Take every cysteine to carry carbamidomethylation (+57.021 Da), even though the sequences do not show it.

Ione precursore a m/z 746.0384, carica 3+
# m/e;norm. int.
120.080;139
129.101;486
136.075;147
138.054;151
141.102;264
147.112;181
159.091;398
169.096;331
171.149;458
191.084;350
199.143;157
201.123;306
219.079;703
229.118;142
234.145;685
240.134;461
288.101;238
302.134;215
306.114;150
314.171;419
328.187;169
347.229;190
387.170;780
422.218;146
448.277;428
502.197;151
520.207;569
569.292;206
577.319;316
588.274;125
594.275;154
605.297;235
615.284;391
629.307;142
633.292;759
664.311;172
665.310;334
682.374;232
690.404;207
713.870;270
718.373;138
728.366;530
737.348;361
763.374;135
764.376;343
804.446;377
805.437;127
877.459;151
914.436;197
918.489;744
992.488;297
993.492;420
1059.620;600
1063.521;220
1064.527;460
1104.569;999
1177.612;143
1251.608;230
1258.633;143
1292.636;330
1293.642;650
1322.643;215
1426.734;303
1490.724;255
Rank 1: M[Oxidation]ASVDIIPAAM[Oxidation]WNNLETISK
How sure: 55%
Competing matches: M[Oxidation]ASVDIIPASMWNNLETISK - 40%
More than one sequence is compatible with the scan.
Measured neutral mass: 2235.093 Da
Peak identities (first sequence):
129.101  y1-H2O
141.102  internal PA-CO
147.112  y1
159.091  Imm-W
169.096  internal PA
191.084  a2
201.123  internal IS
219.079  b2
229.118  internal DI
234.145  y2
240.134  internal PAA
288.101  b3-H2O
302.134  internal SVD
306.114  b3
328.187  internal VDI
347.229  y3
387.170  b4-H2O
448.277  y4
502.197  b5-H2O
520.207  b5
569.292  b6-CH4SO
577.319  y5
605.297  a6
615.284  b6-H2O
633.292  b6
682.374  b7-CH4SO
690.404  y6
728.366  b7-H2O
804.446  y7
918.489  y8
1104.569  y9
1251.608  y10
1322.643  y11
1426.734  y13-CH4SO
1490.724  y13

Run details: The sample was obtained from Lathyrus oleraceus. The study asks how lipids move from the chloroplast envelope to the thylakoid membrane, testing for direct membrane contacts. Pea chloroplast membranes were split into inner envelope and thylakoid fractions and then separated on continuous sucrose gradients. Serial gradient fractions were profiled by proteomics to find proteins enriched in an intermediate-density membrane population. Recorded for this sample: material: chloroplast membrane fraction; extract: sucrose gradient membrane fraction, in-gel tryptic digest. Proteins were proteolysed with trypsin. Instrument for these spectra: Orbitrap Eclipse.